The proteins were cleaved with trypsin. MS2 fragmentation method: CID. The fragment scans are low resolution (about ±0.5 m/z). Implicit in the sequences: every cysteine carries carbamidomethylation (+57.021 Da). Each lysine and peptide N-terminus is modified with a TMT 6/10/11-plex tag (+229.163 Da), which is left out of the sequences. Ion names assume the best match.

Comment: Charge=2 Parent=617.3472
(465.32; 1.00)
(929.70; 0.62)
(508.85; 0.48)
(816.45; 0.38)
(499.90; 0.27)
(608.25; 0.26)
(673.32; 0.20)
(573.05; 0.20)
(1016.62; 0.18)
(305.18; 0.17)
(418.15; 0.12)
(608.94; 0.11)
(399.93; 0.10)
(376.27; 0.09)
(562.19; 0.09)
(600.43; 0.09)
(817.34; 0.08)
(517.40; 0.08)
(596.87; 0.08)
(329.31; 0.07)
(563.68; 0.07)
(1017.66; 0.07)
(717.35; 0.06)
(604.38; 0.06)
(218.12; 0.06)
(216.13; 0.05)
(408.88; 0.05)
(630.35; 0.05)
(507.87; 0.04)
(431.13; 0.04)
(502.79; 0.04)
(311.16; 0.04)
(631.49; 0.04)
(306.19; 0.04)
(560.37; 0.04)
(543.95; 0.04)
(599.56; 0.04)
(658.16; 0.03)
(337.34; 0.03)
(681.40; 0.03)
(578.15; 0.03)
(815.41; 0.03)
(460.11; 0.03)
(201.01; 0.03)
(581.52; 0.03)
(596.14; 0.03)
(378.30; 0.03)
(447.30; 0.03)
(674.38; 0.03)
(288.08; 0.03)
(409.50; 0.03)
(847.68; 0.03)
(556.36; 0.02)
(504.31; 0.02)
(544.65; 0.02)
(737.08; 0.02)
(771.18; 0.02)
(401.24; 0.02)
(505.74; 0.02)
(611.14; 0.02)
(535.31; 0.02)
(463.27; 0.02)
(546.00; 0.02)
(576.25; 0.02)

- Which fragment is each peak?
  - y2, 218.12
- y3, 305.18
- y4, 418.15
- y6, 604.38
- b4, 630.35
- b6, 816.45
- b7, 929.70
- b8, 1016.62
- y3-NH3, 288.08
- y4-NH3, 401.24
- b3 or y5, 517.40
- prec-H2O++, 608.25
- b6 iso1, 817.34
- b8 iso1, 1017.66

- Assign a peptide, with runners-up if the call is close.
  1) TEGLSVLSQA | confident